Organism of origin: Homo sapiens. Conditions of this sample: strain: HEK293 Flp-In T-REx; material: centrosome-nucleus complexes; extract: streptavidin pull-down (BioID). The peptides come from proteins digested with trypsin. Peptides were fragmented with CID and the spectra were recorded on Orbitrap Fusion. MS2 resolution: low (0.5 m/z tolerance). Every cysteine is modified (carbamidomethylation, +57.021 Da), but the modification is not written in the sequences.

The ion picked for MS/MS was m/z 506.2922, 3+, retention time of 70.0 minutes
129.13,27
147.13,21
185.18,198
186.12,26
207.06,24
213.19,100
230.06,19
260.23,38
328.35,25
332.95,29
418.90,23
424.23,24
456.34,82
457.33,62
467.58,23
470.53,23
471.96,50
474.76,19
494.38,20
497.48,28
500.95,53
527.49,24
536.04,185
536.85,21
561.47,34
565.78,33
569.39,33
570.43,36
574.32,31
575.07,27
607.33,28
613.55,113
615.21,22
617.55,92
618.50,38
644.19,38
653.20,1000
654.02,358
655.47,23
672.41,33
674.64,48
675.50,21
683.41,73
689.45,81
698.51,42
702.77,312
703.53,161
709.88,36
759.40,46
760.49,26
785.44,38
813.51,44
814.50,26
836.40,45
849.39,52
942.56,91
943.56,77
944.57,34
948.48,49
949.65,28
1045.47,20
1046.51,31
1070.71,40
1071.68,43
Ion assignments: 147.13 -> y(1) | 260.23 -> y(2) | 456.34 -> y(4) | 569.39 -> y(5) | 698.51 -> y(6) | 813.51 -> y(7) | 942.56 -> y(8) | 471.96 -> y(8)++ | 1070.71 -> y(9) | 536.04 -> y(9)++ | 617.55 -> y(10)++ | 653.20 -> y(11)++ | 702.77 -> y(12)++ | 213.19 -> b(2) | 948.48 -> b(8) | 129.13 -> y(1)-H2O | 185.18 -> a(2) | 814.50 -> y(7) isotope | 949.65 -> b(8) isotope
Possible sequences:
1) LVAYKEDEIPVLK (prob. 0.99)
PTMs: none; Monoisotopic mass: 1515.8548 Da; Precursor error: -0.0 ppm; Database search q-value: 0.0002; Protein's organism: Homo sapiens; Termini: one end was not made by the enzyme; Order taken from the database: P10-V11